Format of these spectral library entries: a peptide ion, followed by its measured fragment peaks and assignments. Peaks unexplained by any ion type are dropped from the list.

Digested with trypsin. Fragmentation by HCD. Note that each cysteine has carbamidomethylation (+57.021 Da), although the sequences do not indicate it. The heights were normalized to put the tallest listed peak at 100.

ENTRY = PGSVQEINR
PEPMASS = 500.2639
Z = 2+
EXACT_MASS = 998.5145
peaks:
productMz = 70.07 | rel = 100 | ion = Imm-P
productMz = 72.08 | rel = 16 | ion = Imm-V
productMz = 84.04 | rel = 4 | ion = Imm-E-18
productMz = 86.10 | rel = 81 | ion = Imm-L/I
productMz = 101.07 | rel = 4 | ion = Imm-Q
productMz = 102.06 | rel = 4 | ion = Imm-E
productMz = 112.09 | rel = 5 | ion = Imm-R-17
productMz = 127.09 | rel = 75 | ion = a2
productMz = 155.08 | rel = 16 | ion = b2
productMz = 158.09 | rel = 3 | ion = y1-17
productMz = 159.11 | rel = 5 | ion = int SV-28
productMz = 175.12 | rel = 19 | ion = y1
productMz = 187.11 | rel = 4 | ion = int SV
productMz = 224.10 | rel = 6 | ion = b3-18
productMz = 242.11 | rel = 12 | ion = b3
productMz = 272.14 | rel = 3 | ion = y2-17
productMz = 289.16 | rel = 3 | ion = y2
productMz = 402.25 | rel = 6 | ion = y3
productMz = 531.29 | rel = 5 | ion = y4
productMz = 642.32 | rel = 3 | ion = y5-17
productMz = 659.34 | rel = 7 | ion = y5
productMz = 845.44 | rel = 5 | ion = y7
productMz = 885.43 | rel = 3 | ion = y8-17
productMz = 902.47 | rel = 13 | ion = y8
Match probability: 0.99